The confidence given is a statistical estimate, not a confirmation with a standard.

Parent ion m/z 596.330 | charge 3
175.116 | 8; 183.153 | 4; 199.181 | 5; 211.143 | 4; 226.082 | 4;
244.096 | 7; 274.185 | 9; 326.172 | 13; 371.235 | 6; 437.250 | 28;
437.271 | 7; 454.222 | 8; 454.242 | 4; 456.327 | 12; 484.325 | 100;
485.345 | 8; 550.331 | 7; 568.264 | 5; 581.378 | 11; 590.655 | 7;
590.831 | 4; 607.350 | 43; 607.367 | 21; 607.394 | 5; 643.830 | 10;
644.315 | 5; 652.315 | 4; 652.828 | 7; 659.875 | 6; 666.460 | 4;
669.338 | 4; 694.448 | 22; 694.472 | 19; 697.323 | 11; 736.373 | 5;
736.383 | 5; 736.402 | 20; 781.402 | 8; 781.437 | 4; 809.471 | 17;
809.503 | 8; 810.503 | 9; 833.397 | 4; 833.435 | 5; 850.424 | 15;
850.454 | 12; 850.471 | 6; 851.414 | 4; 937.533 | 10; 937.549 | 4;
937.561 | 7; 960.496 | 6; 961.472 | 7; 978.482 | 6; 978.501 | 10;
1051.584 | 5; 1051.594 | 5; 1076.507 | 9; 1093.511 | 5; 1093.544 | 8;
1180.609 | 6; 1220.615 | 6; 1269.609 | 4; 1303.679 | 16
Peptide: RTLIPLDQNEGIYVR
Conf.: confident, 99%
Other candidates: -
Formula: C79H131N23O24
Matched intensity: 60%
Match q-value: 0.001
Protein match: Major vault protein repeat domain-containing protein (T265_16303, A0A074ZRZ8)
Order taken from the database: R1-L3
Identified fragments: 484.325 is b4, 607.350 is y5, 437.250 is y3, 736.402 is y6, 694.472 is b6, 1303.679 is y11, 326.172 is int(PLD), 456.327 is a4, 850.454 is y7, 581.378 is b5, 978.501 is y8, 643.830 is y11-NH3^2, 274.185 is y2, 1076.507 is y9-NH3, 809.503 is b7, 175.116 is y1, 961.472 is y8-NH3, 550.331 is y4, 590.655 is precursor-NH3^3, 1180.609 is b10, 371.235 is b3, 1220.615 is b11-NH3, 960.496 is y8-H2O, 1093.511 is y9, 1051.594 is b9, 937.549 is b8, 590.831 is b10^2, 211.143 is int(IP)

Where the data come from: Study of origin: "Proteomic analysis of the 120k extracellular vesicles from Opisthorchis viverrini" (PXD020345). Organism: Opisthorchis viverrini. The study characterises the proteome of purified 120k extracellular vesicles secreted by adult Opisthorchis viverrini liver flukes. The vesicles were split by sequential extraction into surface peptides released by trypsin shaving, intravesicular cargo proteins and membrane proteins. Cargo and membrane proteins were each run on a gel and cut into five slices. Recorded for this sample: material: 120k extracellular vesicles from adult worm excretory/secretory products; medium: RPMI 1640 with 1% glucose; extract: surface peptides (trypsin shaving). Enzymatic digestion was performed using trypsin. Spectra were acquired on TripleTOF 6600.